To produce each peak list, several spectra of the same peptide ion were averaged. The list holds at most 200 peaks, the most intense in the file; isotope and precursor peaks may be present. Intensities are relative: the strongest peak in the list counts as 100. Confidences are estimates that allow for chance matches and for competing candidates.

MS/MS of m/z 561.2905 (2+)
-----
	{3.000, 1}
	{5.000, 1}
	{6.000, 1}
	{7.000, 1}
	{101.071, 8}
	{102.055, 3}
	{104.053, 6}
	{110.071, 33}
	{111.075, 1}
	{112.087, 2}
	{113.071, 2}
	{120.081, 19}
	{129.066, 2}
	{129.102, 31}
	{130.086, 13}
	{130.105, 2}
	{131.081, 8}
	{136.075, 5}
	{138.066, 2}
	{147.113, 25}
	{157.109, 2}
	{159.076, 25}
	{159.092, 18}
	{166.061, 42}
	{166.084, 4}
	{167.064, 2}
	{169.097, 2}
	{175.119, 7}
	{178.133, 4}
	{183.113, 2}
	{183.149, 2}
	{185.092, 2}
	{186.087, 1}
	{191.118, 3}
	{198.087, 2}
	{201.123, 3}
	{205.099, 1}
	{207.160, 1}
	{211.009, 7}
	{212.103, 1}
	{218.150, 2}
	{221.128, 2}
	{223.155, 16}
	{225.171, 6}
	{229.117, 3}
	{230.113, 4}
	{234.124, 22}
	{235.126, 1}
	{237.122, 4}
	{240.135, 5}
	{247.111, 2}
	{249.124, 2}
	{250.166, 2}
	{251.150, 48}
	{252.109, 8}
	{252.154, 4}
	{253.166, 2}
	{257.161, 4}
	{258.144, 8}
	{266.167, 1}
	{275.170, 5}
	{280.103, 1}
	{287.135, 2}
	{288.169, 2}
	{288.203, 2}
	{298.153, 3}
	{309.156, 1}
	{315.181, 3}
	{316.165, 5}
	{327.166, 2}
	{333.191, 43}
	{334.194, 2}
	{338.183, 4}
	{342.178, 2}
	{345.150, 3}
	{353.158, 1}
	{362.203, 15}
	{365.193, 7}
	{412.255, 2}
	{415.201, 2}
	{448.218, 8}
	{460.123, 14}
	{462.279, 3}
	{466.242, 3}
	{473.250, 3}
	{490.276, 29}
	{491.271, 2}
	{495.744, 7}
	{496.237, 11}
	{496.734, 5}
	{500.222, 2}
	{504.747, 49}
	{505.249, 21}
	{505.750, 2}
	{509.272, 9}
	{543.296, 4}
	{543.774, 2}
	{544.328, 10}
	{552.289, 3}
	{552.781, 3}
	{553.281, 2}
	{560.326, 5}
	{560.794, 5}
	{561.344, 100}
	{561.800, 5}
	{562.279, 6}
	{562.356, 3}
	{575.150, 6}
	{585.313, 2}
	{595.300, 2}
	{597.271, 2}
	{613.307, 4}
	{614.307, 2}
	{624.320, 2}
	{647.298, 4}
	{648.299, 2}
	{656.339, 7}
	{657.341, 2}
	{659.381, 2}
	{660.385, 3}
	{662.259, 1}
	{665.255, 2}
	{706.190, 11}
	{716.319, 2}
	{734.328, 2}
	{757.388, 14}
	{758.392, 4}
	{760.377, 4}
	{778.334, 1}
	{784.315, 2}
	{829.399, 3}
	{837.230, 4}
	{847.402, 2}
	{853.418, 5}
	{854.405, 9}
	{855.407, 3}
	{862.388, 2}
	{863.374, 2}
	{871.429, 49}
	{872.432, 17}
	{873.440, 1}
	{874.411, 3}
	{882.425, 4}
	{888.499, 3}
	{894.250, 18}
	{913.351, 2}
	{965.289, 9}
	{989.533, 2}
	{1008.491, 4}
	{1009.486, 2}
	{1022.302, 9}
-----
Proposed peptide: IHNTFFSQK (almost certain)
PTMs: none | Calculated mass: 1120.5665 Da | Bond coverage: 8 of 8
Identified fragments: imm. Q = 101.071, imm. H = 110.071, imm. H+i = 111.075, imm. F = 120.081, y1-H2O = 129.102, y1-NH3 = 130.086, y1-H2O+i = 130.105, y1 = 147.113, int TF-CO = 221.128, a2 = 223.155, int TF = 249.124, b2 = 251.150, int HN = 252.109, b2+i = 252.154, y2-H2O = 257.161, y2-NH3 = 258.144, y2 = 275.170, b5-H2O²⁺ = 298.153, int HNT = 353.158, y3 = 362.203, b3 = 365.193, b7-H2O²⁺ = 415.201, b4 = 466.242, y8-H2O²⁺ = 495.744, y8-NH3²⁺ = 496.237, y8-NH3²⁺+i = 496.734, int HNTF = 500.222, y8²⁺ = 504.747, y8²⁺+i = 505.249, y8²⁺+2i = 505.750, y4 = 509.272, precursor-H2O²⁺ = 552.289, precursor-NH3²⁺ = 552.781, precursor-NH3²⁺+i = 553.281, a5 = 585.313, b5-H2O = 595.300, b5 = 613.307, b5+i = 614.307, y5 = 656.339, y5+i = 657.341, y6 = 757.388, y6+i = 758.392, b6 = 760.377, b7-H2O = 829.399, b7 = 847.402, y7-H2O = 853.418, y7-NH3 = 854.405, y7-NH3+i = 855.407, y7 = 871.429, y7+i = 872.432, y7+2i = 873.440, y8 = 1008.491, y8+i = 1009.486

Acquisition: Taxonomy: Escherichia coli. These are HCD spectra.